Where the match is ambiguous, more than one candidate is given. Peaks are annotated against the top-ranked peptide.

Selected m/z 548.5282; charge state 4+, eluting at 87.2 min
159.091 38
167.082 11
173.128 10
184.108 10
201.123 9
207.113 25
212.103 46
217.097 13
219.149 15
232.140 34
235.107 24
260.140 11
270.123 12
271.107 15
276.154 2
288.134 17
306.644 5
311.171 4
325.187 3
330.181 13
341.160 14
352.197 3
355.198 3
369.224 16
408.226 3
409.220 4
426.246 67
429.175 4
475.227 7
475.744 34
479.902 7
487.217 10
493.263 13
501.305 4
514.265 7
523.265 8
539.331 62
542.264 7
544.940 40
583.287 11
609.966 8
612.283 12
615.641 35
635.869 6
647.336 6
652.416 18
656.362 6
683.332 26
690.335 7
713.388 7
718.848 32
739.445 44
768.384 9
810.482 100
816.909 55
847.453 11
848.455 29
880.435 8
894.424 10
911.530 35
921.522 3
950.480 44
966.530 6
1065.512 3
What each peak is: 207.113 a2, 217.097 b2-H2O, 232.140 y2, 235.107 b2, 306.644 y5^2+, 311.171 internal NPV, 325.187 internal LPN, 330.181 b3-H2O, 408.226 internal PNPV, 475.227 y4, 475.744 y9^2+, 542.264 b5-NH3, 544.940 y16^3+, 612.283 y5, 615.641 b18^3+, 690.335 y13^2+, 718.848 y14^2+, 768.384 y15^2+, 816.909 y16^2+, 950.480 y9, 1065.512 y10
Best match: FSLPNPVGGKEDPLGAHQDGR
Estimated probability: 99%
Elemental formula: C95H147N29O31
Theoretical neutral mass: 2190.0818 Da
Explained intensity: 35%
Order taken from the database: F1-S2, L3-N5, G9-E11, P13-A16, G20-R21

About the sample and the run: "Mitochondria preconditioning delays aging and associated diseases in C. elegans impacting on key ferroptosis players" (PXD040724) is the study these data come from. The biological material was derived from Caenorhabditis elegans. Sample conditions: material: whole worms; extract: tryptic digest of worm lysate. Digested with trypsin. Mass spectrometer: Q Exactive.